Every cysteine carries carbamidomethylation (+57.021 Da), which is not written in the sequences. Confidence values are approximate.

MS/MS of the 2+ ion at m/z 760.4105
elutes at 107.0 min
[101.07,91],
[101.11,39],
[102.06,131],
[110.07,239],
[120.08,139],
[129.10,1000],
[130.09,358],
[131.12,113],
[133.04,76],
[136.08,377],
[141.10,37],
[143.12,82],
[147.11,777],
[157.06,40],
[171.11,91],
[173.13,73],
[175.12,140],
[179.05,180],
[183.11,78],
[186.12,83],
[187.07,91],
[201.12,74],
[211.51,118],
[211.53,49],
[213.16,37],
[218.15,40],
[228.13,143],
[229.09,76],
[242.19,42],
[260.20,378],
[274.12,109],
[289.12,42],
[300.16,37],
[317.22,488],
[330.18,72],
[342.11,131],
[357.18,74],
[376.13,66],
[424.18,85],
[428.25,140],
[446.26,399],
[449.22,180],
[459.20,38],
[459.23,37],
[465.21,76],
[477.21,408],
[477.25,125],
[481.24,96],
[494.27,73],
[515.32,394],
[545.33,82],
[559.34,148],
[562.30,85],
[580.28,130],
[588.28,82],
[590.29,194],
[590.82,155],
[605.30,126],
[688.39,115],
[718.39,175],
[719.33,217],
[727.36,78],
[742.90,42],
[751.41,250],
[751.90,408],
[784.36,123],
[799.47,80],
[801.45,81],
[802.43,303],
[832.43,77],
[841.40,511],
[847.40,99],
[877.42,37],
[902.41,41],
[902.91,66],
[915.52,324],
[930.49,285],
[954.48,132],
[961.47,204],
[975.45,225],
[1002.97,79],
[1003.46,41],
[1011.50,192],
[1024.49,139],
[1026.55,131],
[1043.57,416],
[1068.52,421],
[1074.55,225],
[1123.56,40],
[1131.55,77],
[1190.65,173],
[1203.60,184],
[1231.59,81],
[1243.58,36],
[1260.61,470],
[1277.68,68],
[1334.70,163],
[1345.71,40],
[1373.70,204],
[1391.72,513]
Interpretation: KGGSFQLNELQ(deam)GLK
Confidence: 99%
Runners-up: none close
Mods: deamidation on Q11
Precursor mass error: +1.5 ppm
From protein: Lactotransferrin (LTF, P02788)
Protein positions: 119-132
Organism: Homo sapiens
Measured neutral mass: 1518.806 Da
Residues the ladder does not order: none
Peak labels: 101.07 imm. Q, 101.11 a(1), 102.06 imm. E, 120.08 imm. F, 129.10 y(1)-H2O, 130.09 y(1)-NH3, 143.12 GL-CO internal, 147.11 y(1), 171.11 GL internal, 186.12 b(2), 187.07 Q(deam)G internal, 228.13 LN internal, 242.19 y(2)-H2O, 260.20 y(2), 300.16 LQ(deam)G internal, 317.22 y(3), 330.18 b(4), 357.18 LNE internal, 428.25 y(4)-H2O, 446.26 y(4), 459.23 b(5)-H2O, 477.25 b(5), 481.24 b(9)++, 559.34 y(5), 588.28 b(6)-NH3, 605.30 b(6), 688.39 y(6), 718.39 b(7), 751.41 p-H2O++, 751.90 p-NH3++, 802.43 y(7), 832.43 b(8), 915.52 y(8), 961.47 b(9), 1026.55 y(9)-NH3, 1043.57 y(9), 1190.65 y(10), 1203.60 b(11), 1277.68 y(11), 1334.70 y(12), 1345.71 a(13), 1373.70 b(13), 1391.72 y(13)

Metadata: The biological material was derived from Homo sapiens. Protein digestion was performed with trypsin. Tandem mass spectra were obtained by HCD.